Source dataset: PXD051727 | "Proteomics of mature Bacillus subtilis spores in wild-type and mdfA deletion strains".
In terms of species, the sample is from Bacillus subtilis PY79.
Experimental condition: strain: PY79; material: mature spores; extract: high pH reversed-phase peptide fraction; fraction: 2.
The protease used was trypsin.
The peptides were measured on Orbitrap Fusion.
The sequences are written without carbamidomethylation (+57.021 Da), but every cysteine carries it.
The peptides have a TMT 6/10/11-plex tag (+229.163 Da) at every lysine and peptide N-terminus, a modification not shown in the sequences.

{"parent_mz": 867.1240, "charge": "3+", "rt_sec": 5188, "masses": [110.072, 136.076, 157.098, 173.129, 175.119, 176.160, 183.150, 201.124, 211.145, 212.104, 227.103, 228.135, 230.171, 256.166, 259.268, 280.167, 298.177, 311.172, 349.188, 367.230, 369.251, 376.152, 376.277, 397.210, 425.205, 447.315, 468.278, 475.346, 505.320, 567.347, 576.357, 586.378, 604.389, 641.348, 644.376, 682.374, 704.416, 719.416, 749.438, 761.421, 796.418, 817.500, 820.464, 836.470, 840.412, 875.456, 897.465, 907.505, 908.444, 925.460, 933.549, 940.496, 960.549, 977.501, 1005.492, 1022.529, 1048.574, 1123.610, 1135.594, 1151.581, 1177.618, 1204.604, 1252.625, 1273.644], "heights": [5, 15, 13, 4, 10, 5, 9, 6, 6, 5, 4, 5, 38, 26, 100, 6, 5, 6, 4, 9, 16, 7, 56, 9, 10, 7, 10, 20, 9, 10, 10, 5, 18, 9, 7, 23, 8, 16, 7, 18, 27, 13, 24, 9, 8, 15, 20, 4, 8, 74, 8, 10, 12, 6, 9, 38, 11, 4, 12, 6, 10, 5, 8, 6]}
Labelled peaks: 376.277 [y1 +K], 475.346 [y2 +V], 604.389 [y3 +E], 719.416 [y4 +D], 820.464 [y5 +T], 933.549 [y6 +L], 1048.574 [y7 +D], 1177.618 [y8 +E], 367.230 [b1 +H], 468.278 [b2 +T], 567.347 [b3 +V], 682.374 [b4 +D], 796.418 [b5 +N], 925.460 [b6 +E], 1135.594 [b8 +PL], 586.378 [y3-H2O], 1005.492 [b7-NH3], 897.465 [a6], 173.129 [TV-CO internal], 183.150 [PL-CO internal], 201.124 [TV internal], 211.145 [PL internal], 227.103 [EP internal], 280.167 [PLS-H2O internal], 298.177 [PLS internal], 110.072 [immonium H], 230.171 [whole tag]
Suggested sequence: HTVDNEPLSSLEDLTDEVK (confidence 99%)
Elemental formula: C106[13C]8H185N25[15N]2O41
Calculated mass: 2598.3430 Da
Precursor mass error: +2.7 ppm
Matched intensity: 49%
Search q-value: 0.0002
From protein: Iron-sulfur cluster assembly protein SufD (sufD, O32165)
Location: 62-80
Species: Bacillus subtilis
Measured neutral mass: 2598.350 Da